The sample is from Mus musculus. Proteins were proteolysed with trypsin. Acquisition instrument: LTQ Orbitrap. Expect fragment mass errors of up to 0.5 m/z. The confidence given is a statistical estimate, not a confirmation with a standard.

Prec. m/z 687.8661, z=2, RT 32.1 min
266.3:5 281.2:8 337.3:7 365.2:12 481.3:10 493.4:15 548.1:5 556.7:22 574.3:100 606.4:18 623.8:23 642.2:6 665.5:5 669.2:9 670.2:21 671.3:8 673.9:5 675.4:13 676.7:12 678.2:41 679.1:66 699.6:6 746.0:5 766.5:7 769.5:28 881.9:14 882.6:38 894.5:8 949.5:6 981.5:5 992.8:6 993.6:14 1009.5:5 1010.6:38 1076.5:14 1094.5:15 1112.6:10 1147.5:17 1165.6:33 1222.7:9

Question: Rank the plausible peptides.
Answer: GAVHQLC[Carbamidomethyl]QSLAGK[Label:13C(6)]
Est. probability: 99%
Runners-up: -

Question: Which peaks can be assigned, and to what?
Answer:
y3 281.2
a4 337.3
b4 365.2
y5 481.3
b5 493.4
b10²⁺ 548.1
y10²⁺ 574.3
b6 606.4
y11²⁺ 623.8
p-H2O²⁺ 679.1
b7 766.5
y7 769.5
y8 882.6
b8 894.5
b9 981.5
y9-NH3 993.6
y9 1010.6
b10-H2O 1076.5
b10 1094.5
y10 or b11-H2O 1147.5
b11 1165.6
b12 1222.7

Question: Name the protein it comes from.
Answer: Dihydropteridine reductase (Qdpr, Q8BVI4), residues 152 to 164.

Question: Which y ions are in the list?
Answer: y3, y5, y7, y8, y9, y10 and y11.